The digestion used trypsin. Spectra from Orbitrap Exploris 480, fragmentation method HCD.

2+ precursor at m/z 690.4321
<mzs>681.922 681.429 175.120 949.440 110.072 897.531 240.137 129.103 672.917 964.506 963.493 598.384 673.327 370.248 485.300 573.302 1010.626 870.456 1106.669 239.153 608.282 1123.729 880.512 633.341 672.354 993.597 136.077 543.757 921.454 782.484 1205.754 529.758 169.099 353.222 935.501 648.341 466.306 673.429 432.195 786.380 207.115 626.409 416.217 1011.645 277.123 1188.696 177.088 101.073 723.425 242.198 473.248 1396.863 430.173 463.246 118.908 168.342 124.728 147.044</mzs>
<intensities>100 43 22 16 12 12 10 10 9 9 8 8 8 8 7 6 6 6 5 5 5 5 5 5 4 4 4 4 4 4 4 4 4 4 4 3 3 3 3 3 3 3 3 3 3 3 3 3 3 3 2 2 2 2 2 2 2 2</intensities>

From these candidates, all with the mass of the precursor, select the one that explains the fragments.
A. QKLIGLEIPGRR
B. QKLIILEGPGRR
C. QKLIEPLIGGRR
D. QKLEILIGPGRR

Option A. The counts of b and y ions that match are 9 for A, 7 for B, 6 for C and 6 for D.

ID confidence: 99%
Fragment ions: [(175.120, "y(1)"), (485.300, "y(4)"), (598.384, "y(5)"), (897.531, "y(8)"), (1010.626, "y(9)"), (626.409, "y(11)++"), (370.248, "b(3)"), (782.484, "b(7)"), (1205.754, "b(11)"), (880.512, "y(8)-NH3"), (993.597, "y(9)-NH3"), (1106.669, "y(10)-NH3"), (239.153, "b(2)-H2O"), (240.137, "b(2)-NH3"), (353.222, "b(3)-NH3"), (466.306, "b(4)-NH3"), (1188.696, "b(11)-NH3"), (101.073, "a(1)"), (681.429, "prec-H2O++"), (681.922, "prec-NH3++")]